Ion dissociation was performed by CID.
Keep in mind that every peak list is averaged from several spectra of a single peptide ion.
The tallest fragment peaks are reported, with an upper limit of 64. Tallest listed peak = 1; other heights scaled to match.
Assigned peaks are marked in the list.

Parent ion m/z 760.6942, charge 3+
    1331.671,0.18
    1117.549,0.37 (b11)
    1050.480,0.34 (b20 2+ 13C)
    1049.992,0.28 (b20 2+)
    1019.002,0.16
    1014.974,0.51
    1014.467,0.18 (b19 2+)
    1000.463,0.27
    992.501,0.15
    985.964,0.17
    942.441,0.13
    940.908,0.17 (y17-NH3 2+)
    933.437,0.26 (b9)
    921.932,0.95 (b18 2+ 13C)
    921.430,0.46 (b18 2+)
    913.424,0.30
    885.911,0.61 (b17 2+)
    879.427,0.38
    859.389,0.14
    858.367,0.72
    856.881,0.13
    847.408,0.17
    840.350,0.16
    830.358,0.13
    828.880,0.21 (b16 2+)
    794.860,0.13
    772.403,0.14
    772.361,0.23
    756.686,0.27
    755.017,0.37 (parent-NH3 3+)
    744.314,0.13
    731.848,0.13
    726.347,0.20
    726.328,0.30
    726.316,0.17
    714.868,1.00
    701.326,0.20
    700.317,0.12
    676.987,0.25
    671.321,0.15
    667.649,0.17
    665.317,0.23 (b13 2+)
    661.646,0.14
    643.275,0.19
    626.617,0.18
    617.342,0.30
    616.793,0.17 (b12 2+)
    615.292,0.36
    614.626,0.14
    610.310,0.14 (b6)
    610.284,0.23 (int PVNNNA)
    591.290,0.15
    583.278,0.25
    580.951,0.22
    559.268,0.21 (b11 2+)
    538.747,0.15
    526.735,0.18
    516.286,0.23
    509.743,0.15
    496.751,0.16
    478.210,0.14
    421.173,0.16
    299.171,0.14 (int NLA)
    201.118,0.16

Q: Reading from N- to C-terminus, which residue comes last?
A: Y (tyrosine).

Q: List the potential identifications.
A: GPVENLADHLADPVNNNAWAY (99%)

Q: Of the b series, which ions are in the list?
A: b6, b9, b11, b12, b13, b16, b17, b18, b19 and b20.

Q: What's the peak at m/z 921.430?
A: m/z 921.430 is identified as b18 2+, representing the first 18 residues (GPVENLADHLADPVNNNA), charge 2+.